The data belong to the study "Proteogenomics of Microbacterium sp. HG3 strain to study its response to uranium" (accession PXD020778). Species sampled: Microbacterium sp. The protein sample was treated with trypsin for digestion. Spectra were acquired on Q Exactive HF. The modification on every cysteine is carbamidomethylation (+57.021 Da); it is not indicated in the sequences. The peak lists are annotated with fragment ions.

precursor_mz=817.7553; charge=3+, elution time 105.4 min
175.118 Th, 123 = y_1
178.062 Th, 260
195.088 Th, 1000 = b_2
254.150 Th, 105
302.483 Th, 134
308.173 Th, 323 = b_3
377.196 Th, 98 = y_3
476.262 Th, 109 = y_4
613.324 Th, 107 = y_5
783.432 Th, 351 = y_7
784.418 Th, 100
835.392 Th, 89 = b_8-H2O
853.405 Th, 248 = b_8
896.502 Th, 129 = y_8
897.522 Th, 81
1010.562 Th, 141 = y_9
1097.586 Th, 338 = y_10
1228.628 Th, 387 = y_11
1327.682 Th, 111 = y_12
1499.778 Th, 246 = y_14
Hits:
- GHLTDDTLVATVMSNLGLHVAMR 0.99
PTMs: none
Share of listed intensity explained: 85%
Bonds covered: 14 of 22
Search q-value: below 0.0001
From protein: Phosphoglucosamine mutase (glmM, A0ACD4B8E3)
Location: 278-300